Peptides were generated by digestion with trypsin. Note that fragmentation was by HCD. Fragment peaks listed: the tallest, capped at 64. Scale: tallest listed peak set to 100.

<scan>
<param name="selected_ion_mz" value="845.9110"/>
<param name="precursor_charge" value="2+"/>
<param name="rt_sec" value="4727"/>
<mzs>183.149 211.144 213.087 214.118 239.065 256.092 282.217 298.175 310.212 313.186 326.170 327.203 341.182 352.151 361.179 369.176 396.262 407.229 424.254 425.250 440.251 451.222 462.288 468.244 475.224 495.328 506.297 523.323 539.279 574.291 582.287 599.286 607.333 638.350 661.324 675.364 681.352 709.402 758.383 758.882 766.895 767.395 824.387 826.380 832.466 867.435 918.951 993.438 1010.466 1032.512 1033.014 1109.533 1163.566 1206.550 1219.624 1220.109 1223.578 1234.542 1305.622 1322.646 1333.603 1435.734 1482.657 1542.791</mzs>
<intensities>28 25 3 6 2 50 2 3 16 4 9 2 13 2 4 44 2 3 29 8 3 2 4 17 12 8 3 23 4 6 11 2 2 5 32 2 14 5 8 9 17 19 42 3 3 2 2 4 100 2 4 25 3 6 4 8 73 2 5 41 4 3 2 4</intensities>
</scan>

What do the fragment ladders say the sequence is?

The precursor's neutral mass is 1689.807 Da, given m/z 845.9110 and charge 2+.

y series | from C-terminus | start H2O + H+ (19.018):
y? 361.179: +342.161 = perhaps R + W (order unknown)
y? 475.224: +114.045 = N
y? 574.291: +99.067 = V
y? 661.324: +87.033 = S
y? 824.387: +163.063 = Y
y? 1010.466: +186.079 = W
y? 1109.533: +99.067 = V
y? 1223.578: +114.045 = N
y? 1322.646: +99.068 = V
y? 1435.734: +113.088 = L/I
Subtracting the last y ion from MH+: 255.08 = a gap, not read here

b-ion ladder, read starting at the N-terminus, from a single proton (1.007):
b? 256.092: +255.085 = a gap, not read here
b? 369.176: +113.084 = L/I
b? 468.244: +99.068 = V
b? 582.287: +114.043 = N
b? 681.352: +99.065 = V
b? 867.435: +186.083 = W

Combined: (255.085 Da)LVNVWYSVN(342.161 Da). These steps give only the mass of each gap. L is written for L/I.

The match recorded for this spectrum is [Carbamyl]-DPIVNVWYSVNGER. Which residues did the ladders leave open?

The gap of 255.085 is [Carbamyl]-DP, calculated 255.086.
The gap of 342.161 is GER, calculated 342.165.
The peptide's calculated mass is 1689.811 Da.

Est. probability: 0.99
Fragment annotation: internal PI-CO at 183.15 | internal PI at 211.14 | internal VN at 214.12 | b2+ at 256.09 | internal PIV at 310.21 | internal VNV at 313.19 | internal IVN at 327.20 | a3+ at 341.18 | y3+ at 361.18 | b3+ at 369.18 | internal PIVN at 424.25 | a4+ at 440.25 | b4+ at 468.24 | y4+ at 475.22 | internal PIVNV at 523.32 | y5+ at 574.29 | b5+ at 582.29 | y6+ at 661.32 | b6+ at 681.35 | internal PIVNVW at 709.40 | y13-NH3++ at 758.38 | y13-NH3++ 13C at 758.88 | y13++ at 766.90 | y13++ 13C at 767.40 | y7+ at 824.39 | b7+ at 867.44 | y8-NH3+ at 993.44 | y8+ at 1010.47 | y9+ at 1109.53 | y10-NH3+ at 1206.55 | y10+ at 1223.58 | y11-NH3+ at 1305.62 | y11+ at 1322.65 | y12+ at 1435.73